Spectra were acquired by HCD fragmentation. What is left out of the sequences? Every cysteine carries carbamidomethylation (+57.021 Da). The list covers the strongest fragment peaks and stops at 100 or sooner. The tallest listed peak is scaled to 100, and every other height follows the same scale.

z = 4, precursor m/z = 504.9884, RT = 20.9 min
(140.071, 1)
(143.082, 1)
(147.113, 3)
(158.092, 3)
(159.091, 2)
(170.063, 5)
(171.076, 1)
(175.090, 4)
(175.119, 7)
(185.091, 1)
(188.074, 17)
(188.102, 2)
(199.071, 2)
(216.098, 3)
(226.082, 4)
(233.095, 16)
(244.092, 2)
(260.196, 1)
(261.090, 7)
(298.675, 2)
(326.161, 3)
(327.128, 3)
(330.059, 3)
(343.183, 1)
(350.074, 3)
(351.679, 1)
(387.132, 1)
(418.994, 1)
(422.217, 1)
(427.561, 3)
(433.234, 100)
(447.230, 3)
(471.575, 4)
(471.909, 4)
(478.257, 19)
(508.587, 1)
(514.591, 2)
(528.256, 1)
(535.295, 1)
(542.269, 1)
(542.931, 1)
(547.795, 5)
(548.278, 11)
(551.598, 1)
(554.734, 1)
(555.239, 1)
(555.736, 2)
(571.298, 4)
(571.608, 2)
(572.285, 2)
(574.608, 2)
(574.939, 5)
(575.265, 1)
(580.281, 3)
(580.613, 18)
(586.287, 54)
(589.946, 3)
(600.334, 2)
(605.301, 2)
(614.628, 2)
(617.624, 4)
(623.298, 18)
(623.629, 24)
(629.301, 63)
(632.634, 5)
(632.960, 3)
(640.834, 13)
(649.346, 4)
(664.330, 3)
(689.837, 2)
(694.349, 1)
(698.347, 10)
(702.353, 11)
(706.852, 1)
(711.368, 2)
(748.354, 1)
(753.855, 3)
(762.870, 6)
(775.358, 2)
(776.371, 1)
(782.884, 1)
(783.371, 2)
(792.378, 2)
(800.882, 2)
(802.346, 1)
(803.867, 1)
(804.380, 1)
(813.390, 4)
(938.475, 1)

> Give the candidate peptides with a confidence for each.
MENTEDWRPRPGTGQSR - high

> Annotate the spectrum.
158.092 → y1-17
159.091 → imm(W)
175.119 → y1
188.102 → internal NT-28
216.098 → internal NT
226.082 → internal EN-18
233.095 → a2
244.092 → internal EN
261.090 → b2
351.679 → y7^2
433.234 → y11^3
447.230 → y4
471.575 → y12^3
471.909 → y12^3 iso1
478.257 → y9^2
514.591 → y13^3
547.795 → y10-17^2
548.278 → y5
586.287 → y15^3
605.301 → y6
629.301 → y16^3
640.834 → y11-17^2
649.346 → y11^2
698.347 → y12-17^2
702.353 → y7
762.870 → y13-17^2
813.390 → y14-17^2
938.475 → y9-17

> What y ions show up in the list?
y1, y4, y5, y6, y7, y9, y11, y12, y13, y15 and y16.